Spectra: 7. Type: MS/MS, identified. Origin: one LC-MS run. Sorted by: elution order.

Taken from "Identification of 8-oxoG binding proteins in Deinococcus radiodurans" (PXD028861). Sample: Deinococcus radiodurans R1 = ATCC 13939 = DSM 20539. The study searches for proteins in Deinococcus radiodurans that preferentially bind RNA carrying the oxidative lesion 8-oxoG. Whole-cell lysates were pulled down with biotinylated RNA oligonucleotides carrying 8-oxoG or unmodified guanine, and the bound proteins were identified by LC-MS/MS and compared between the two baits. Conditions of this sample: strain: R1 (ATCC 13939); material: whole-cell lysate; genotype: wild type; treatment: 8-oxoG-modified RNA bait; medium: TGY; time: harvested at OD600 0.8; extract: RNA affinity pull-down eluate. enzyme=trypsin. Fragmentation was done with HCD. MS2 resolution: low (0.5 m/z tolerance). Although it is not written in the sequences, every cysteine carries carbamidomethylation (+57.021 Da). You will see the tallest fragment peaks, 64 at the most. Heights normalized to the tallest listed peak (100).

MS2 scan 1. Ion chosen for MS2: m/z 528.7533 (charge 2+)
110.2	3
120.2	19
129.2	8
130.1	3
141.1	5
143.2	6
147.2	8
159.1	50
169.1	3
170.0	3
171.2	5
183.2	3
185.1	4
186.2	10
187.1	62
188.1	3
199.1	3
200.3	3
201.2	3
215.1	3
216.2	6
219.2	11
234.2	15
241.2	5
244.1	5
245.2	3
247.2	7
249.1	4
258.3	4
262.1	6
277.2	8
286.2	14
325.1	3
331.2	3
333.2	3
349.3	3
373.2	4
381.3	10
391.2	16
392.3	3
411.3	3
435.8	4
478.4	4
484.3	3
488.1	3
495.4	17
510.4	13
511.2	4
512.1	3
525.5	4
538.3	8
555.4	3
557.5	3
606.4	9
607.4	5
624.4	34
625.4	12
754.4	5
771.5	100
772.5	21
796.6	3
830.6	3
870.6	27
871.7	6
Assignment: DAVFENFSK (confidence 0.99)
Chemical formula: C48H69N11O16; Calculated mass: 1055.4924 Da; Error: -0.3 ppm; Backbone bonds with an ion: 7 of 8; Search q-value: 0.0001; Protein match: DNA-directed RNA polymerase subunit beta' (rpoC, Q9RVW0); Taxon: Deinococcus radiodurans
What each peak is:
110.2	3	n/a
120.2	19	imm(F)
129.2	8	y1-H2O
130.1	3	n/a
141.1	5	n/a
143.2	6	n/a
147.2	8	y1
159.1	50	a2
169.1	3	b2-H2O
170.0	3	n/a
171.2	5	n/a
183.2	3	n/a
185.1	4	n/a
186.2	10	n/a
187.1	62	b2
188.1	3	n/a
199.1	3	n/a
200.3	3	n/a
201.2	3	n/a
215.1	3	n/a
216.2	6	y2-H2O
219.2	11	n/a
234.2	15	y2
241.2	5	n/a
244.1	5	n/a
245.2	3	n/a
247.2	7	n/a
249.1	4	n/a
258.3	4	a3
262.1	6	n/a
277.2	8	n/a
286.2	14	b3
325.1	3	n/a
331.2	3	n/a
333.2	3	n/a
349.3	3	n/a
373.2	4	n/a
381.3	10	y3
391.2	16	n/a
392.3	3	n/a
411.3	3	n/a
435.8	4	y7^2+
478.4	4	y4-NH3
484.3	3	n/a
488.1	3	n/a
495.4	17	y4
510.4	13	n/a
511.2	4	n/a
512.1	3	n/a
525.5	4	n/a
538.3	8	n/a
555.4	3	n/a
557.5	3	n/a
606.4	9	y5-H2O
607.4	5	n/a
624.4	34	y5
625.4	12	y5 M+1
754.4	5	y6-NH3
771.5	100	y6
772.5	21	y6 M+1
796.6	3	n/a
830.6	3	n/a
870.6	27	y7
871.7	6	y7 M+1

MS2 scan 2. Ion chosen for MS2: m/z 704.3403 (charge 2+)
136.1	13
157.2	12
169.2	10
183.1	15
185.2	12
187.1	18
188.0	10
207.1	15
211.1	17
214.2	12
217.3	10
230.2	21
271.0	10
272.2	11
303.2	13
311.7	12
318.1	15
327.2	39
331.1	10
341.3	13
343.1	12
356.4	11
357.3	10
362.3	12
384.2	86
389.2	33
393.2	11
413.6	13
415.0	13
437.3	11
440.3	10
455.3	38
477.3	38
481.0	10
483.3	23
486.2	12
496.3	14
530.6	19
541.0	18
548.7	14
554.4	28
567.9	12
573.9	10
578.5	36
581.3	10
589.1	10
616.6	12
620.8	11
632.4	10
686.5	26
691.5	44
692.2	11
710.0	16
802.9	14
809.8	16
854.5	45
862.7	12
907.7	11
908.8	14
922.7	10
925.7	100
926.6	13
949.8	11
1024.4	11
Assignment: [Gln->pyro-Glu]-QGTGGVAYITDSGAK (confidence 0.99)
Chemical formula: C60H94N16O23; Calculated mass: 1406.6678 Da; Error: -1.2 ppm; Backbone bonds with an ion: 9 of 14; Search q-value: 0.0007; Protein match: Yellow-related protein (DR_1790, Q9RTH4); Taxon: Deinococcus radiodurans
What each peak is:
136.1	13	imm(Y)
157.2	12	n/a
169.2	10	b2
183.1	15	n/a
185.2	12	n/a
187.1	18	n/a
188.0	10	n/a
207.1	15	n/a
211.1	17	n/a
214.2	12	n/a
217.3	10	n/a
230.2	21	n/a
271.0	10	n/a
272.2	11	n/a
303.2	13	n/a
311.7	12	n/a
318.1	15	n/a
327.2	39	b4
331.1	10	n/a
341.3	13	n/a
343.1	12	n/a
356.4	11	n/a
357.3	10	n/a
362.3	12	y4
384.2	86	b5
389.2	33	n/a
393.2	11	n/a
413.6	13	n/a
415.0	13	n/a
437.3	11	n/a
440.3	10	n/a
455.3	38	a6
477.3	38	y5
481.0	10	n/a
483.3	23	b6
486.2	12	n/a
496.3	14	n/a
530.6	19	n/a
541.0	18	n/a
548.7	14	n/a
554.4	28	b7
567.9	12	n/a
573.9	10	n/a
578.5	36	y6
581.3	10	n/a
589.1	10	n/a
616.6	12	n/a
620.8	11	n/a
632.4	10	n/a
686.5	26	n/a
691.5	44	y7
692.2	11	n/a
710.0	16	n/a
802.9	14	n/a
809.8	16	n/a
854.5	45	y8
862.7	12	n/a
907.7	11	n/a
908.8	14	n/a
922.7	10	n/a
925.7	100	y9
926.6	13	y9 M+1
949.8	11	n/a
1024.4	11	n/a

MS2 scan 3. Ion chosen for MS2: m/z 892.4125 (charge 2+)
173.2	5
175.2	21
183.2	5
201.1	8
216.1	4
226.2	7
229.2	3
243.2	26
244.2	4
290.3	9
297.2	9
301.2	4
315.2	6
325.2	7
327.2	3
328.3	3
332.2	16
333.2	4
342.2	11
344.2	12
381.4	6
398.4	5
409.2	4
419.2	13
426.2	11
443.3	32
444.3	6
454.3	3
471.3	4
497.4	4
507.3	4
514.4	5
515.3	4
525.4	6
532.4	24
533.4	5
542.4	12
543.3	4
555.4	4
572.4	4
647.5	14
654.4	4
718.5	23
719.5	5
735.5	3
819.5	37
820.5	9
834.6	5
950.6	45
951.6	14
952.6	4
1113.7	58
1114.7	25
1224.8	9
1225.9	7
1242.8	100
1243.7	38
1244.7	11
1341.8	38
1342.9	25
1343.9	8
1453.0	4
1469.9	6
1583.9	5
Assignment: VTNQVEYMTADIEDR (confidence 0.99)
Chemical formula: C74H118N20O29S; Calculated mass: 1782.8094 Da; Error: +0.6 ppm; Backbone bonds with an ion: 13 of 14; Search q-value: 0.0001; Protein match: DNA-directed RNA polymerase subunit beta (rpoB, Q9RVV9); Taxon: Deinococcus radiodurans
What each peak is:
173.2	5	a2
175.2	21	y1
183.2	5	b2-H2O
201.1	8	b2
216.1	4	n/a
226.2	7	n/a
229.2	3	n/a
243.2	26	n/a
244.2	4	n/a
290.3	9	y2
297.2	9	b3-H2O
301.2	4	n/a
315.2	6	b3
325.2	7	n/a
327.2	3	n/a
328.3	3	n/a
332.2	16	n/a
333.2	4	n/a
342.2	11	n/a
344.2	12	n/a
381.4	6	n/a
398.4	5	n/a
409.2	4	n/a
419.2	13	y3
426.2	11	b4-NH3
443.3	32	b4
444.3	6	b4 M+1
454.3	3	n/a
471.3	4	n/a
497.4	4	n/a
507.3	4	n/a
514.4	5	n/a
515.3	4	n/a
525.4	6	b5-NH3
532.4	24	y4
533.4	5	y4 M+1
542.4	12	b5
543.3	4	b5 M+1
555.4	4	n/a
572.4	4	n/a
647.5	14	y5
654.4	4	b6-NH3
718.5	23	y6
719.5	5	y6 M+1
735.5	3	y12^2+
819.5	37	y7
820.5	9	y7 M+1
834.6	5	b7
950.6	45	y8
951.6	14	y8 M+1
952.6	4	n/a
1113.7	58	y9
1114.7	25	y9 M+1
1224.8	9	y10-H2O or a11
1225.9	7	n/a
1242.8	100	y10
1243.7	38	y10 M+1
1244.7	11	n/a
1341.8	38	y11
1342.9	25	y11 M+1
1343.9	8	n/a
1453.0	4	n/a
1469.9	6	y12
1583.9	5	y13

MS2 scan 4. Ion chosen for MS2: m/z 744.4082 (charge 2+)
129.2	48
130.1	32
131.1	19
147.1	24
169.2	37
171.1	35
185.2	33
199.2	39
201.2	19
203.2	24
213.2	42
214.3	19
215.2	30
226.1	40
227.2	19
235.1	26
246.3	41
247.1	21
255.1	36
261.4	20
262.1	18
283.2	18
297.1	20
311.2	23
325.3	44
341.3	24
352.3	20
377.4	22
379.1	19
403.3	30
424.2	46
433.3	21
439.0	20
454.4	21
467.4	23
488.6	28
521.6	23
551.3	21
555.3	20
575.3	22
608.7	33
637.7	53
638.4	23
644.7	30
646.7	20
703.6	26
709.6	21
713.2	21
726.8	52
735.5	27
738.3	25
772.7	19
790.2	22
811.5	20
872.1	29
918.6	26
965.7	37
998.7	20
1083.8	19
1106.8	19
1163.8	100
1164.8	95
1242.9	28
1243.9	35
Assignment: VPQPTGGLTYLDVK (confidence 0.99)
Chemical formula: C68H110N16O21; Calculated mass: 1486.8031 Da; Error: -0.9 ppm; Backbone bonds with an ion: 5 of 13; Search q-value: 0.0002; Protein match: Metalloprotease, putative (DR_0617, Q9RWP9); Taxon: Deinococcus radiodurans
What each peak is:
129.2	48	y1-H2O
130.1	32	n/a
131.1	19	n/a
147.1	24	y1
169.2	37	a2
171.1	35	n/a
185.2	33	n/a
199.2	39	n/a
201.2	19	n/a
203.2	24	n/a
213.2	42	n/a
214.3	19	n/a
215.2	30	n/a
226.1	40	n/a
227.2	19	n/a
235.1	26	n/a
246.3	41	y2
247.1	21	n/a
255.1	36	n/a
261.4	20	n/a
262.1	18	n/a
283.2	18	n/a
297.1	20	n/a
311.2	23	n/a
325.3	44	b3
341.3	24	n/a
352.3	20	n/a
377.4	22	n/a
379.1	19	n/a
403.3	30	n/a
424.2	46	n/a
433.3	21	n/a
439.0	20	n/a
454.4	21	n/a
467.4	23	n/a
488.6	28	n/a
521.6	23	n/a
551.3	21	n/a
555.3	20	n/a
575.3	22	n/a
608.7	33	n/a
637.7	53	n/a
638.4	23	n/a
644.7	30	n/a
646.7	20	y12^2+
703.6	26	n/a
709.6	21	n/a
713.2	21	n/a
726.8	52	n/a
735.5	27	p-H2O^2+
738.3	25	n/a
772.7	19	n/a
790.2	22	n/a
811.5	20	n/a
872.1	29	n/a
918.6	26	n/a
965.7	37	y9
998.7	20	n/a
1083.8	19	n/a
1106.8	19	n/a
1163.8	100	y11
1164.8	95	n/a
1242.9	28	b12
1243.9	35	n/a

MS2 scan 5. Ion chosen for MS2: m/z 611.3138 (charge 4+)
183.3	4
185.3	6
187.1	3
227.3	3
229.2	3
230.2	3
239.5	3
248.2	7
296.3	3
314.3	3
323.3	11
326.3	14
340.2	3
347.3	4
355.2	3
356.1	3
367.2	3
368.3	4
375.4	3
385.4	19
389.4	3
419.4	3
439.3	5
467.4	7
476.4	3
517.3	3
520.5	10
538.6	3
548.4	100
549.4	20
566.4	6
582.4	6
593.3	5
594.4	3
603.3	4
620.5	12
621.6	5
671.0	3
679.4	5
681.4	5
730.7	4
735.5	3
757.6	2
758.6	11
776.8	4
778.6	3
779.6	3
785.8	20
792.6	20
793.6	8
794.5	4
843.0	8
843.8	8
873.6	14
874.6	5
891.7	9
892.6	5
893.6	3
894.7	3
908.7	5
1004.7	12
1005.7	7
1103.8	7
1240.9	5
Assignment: RVEYPIDPTMHVLVGDGSEVTK (confidence 0.99)
Chemical formula: C107H172N28O35S; Calculated mass: 2441.2261 Da; Error: +0.0 ppm; Backbone bonds with an ion: 14 of 21; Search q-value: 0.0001; Protein match: DNA-directed RNA polymerase subunit beta' (rpoC, Q9RVW0); Taxon: Deinococcus radiodurans
What each peak is:
183.3	4	n/a
185.3	6	n/a
187.1	3	n/a
227.3	3	n/a
229.2	3	n/a
230.2	3	n/a
239.5	3	n/a
248.2	7	n/a
296.3	3	n/a
314.3	3	n/a
323.3	11	b5^2+
326.3	14	n/a
340.2	3	n/a
347.3	4	y3
355.2	3	n/a
356.1	3	n/a
367.2	3	n/a
368.3	4	n/a
375.4	3	n/a
385.4	19	b3
389.4	3	n/a
419.4	3	n/a
439.3	5	n/a
467.4	7	n/a
476.4	3	y4
517.3	3	n/a
520.5	10	a4
538.6	3	n/a
548.4	100	b4
549.4	20	b4 M+1
566.4	6	n/a
582.4	6	n/a
593.3	5	n/a
594.4	3	n/a
603.3	4	n/a
620.5	12	y6
621.6	5	y6 M+1
671.0	3	n/a
679.4	5	n/a
681.4	5	n/a
730.7	4	n/a
735.5	3	y7
757.6	2	n/a
758.6	11	b6
776.8	4	n/a
778.6	3	n/a
779.6	3	n/a
785.8	20	y15^2+
792.6	20	y8
793.6	8	y8 M+1
794.5	4	n/a
843.0	8	y16^2+
843.8	8	n/a
873.6	14	b7
874.6	5	n/a
891.7	9	y9
892.6	5	y9 M+1
893.6	3	n/a
894.7	3	n/a
908.7	5	n/a
1004.7	12	y10
1005.7	7	y10 M+1
1103.8	7	y11
1240.9	5	y12

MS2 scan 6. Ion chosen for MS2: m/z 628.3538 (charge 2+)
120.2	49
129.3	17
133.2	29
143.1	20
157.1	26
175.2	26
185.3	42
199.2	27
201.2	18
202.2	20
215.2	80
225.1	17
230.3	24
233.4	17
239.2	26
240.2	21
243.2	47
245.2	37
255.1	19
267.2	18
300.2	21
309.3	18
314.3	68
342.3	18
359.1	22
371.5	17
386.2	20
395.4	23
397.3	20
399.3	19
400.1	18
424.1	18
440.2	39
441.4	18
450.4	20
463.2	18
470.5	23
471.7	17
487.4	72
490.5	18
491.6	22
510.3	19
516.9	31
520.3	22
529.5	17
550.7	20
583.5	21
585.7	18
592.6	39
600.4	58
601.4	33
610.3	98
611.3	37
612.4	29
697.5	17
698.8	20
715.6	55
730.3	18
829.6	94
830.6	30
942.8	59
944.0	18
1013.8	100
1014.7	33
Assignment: ELALNDLGAALR (confidence 0.99)
Chemical formula: C54H94N16O18; Calculated mass: 1254.6932 Da; Error: -0.1 ppm; Backbone bonds with an ion: 7 of 11; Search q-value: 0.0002; Protein match: bis(5'-nucleosyl)-tetraphosphatase (symmetrical) (DR_2582, Q9RRB2); Taxon: Deinococcus radiodurans
What each peak is:
120.2	49	n/a
129.3	17	n/a
133.2	29	n/a
143.1	20	n/a
157.1	26	y1-H2O
175.2	26	y1
185.3	42	n/a
199.2	27	n/a
201.2	18	n/a
202.2	20	n/a
215.2	80	a2
225.1	17	b2-H2O
230.3	24	n/a
233.4	17	n/a
239.2	26	n/a
240.2	21	n/a
243.2	47	b2
245.2	37	n/a
255.1	19	n/a
267.2	18	n/a
300.2	21	n/a
309.3	18	n/a
314.3	68	b3
342.3	18	y3-NH3
359.1	22	n/a
371.5	17	n/a
386.2	20	n/a
395.4	23	n/a
397.3	20	n/a
399.3	19	a4
400.1	18	n/a
424.1	18	n/a
440.2	39	n/a
441.4	18	n/a
450.4	20	n/a
463.2	18	n/a
470.5	23	n/a
471.7	17	n/a
487.4	72	y5
490.5	18	n/a
491.6	22	n/a
510.3	19	n/a
516.9	31	n/a
520.3	22	n/a
529.5	17	n/a
550.7	20	n/a
583.5	21	y6-NH3
585.7	18	n/a
592.6	39	n/a
600.4	58	y6
601.4	33	n/a
610.3	98	n/a
611.3	37	n/a
612.4	29	n/a
697.5	17	n/a
698.8	20	n/a
715.6	55	y7
730.3	18	n/a
829.6	94	y8
830.6	30	y8 M+1
942.8	59	y9
944.0	18	y9 M+1
1013.8	100	y10
1014.7	33	y10 M+1

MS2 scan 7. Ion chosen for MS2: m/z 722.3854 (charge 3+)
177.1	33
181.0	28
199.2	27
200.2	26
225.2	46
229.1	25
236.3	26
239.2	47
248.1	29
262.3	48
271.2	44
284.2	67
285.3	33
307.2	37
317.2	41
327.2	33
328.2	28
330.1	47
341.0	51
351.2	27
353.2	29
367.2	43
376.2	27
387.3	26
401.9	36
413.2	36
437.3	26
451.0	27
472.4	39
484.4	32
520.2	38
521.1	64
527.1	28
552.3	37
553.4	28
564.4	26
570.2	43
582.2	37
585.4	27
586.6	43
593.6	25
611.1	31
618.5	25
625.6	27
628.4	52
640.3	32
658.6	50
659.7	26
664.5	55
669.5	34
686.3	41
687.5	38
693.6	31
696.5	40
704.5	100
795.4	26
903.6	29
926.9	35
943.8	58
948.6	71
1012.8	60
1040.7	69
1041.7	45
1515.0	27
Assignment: GAAQANAELGELPADVADLIVK (confidence 0.90)
Chemical formula: C94H157N25O33; Calculated mass: 2164.1376 Da; Error: -1.5 ppm; Backbone bonds with an ion: 5 of 21; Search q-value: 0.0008; Protein match: Fumarate hydratase class II (fumC, Q9RR70); Taxon: Deinococcus radiodurans
What each peak is:
177.1	33	n/a
181.0	28	n/a
199.2	27	n/a
200.2	26	n/a
225.2	46	n/a
229.1	25	n/a
236.3	26	n/a
239.2	47	n/a
248.1	29	n/a
262.3	48	n/a
271.2	44	n/a
284.2	67	n/a
285.3	33	n/a
307.2	37	n/a
317.2	41	n/a
327.2	33	n/a
328.2	28	n/a
330.1	47	y6^2+
341.0	51	n/a
351.2	27	n/a
353.2	29	n/a
367.2	43	n/a
376.2	27	n/a
387.3	26	n/a
401.9	36	n/a
413.2	36	n/a
437.3	26	n/a
451.0	27	n/a
472.4	39	y4
484.4	32	n/a
520.2	38	n/a
521.1	64	y10^2+
527.1	28	n/a
552.3	37	n/a
553.4	28	n/a
564.4	26	n/a
570.2	43	n/a
582.2	37	n/a
585.4	27	n/a
586.6	43	n/a
593.6	25	n/a
611.1	31	n/a
618.5	25	n/a
625.6	27	n/a
628.4	52	n/a
640.3	32	n/a
658.6	50	y6
659.7	26	y6 M+1
664.5	55	n/a
669.5	34	n/a
686.3	41	n/a
687.5	38	n/a
693.6	31	n/a
696.5	40	n/a
704.5	100	n/a
795.4	26	n/a
903.6	29	n/a
926.9	35	n/a
943.8	58	y9
948.6	71	n/a
1012.8	60	b11
1040.7	69	y10
1041.7	45	y10 M+1
1515.0	27	n/a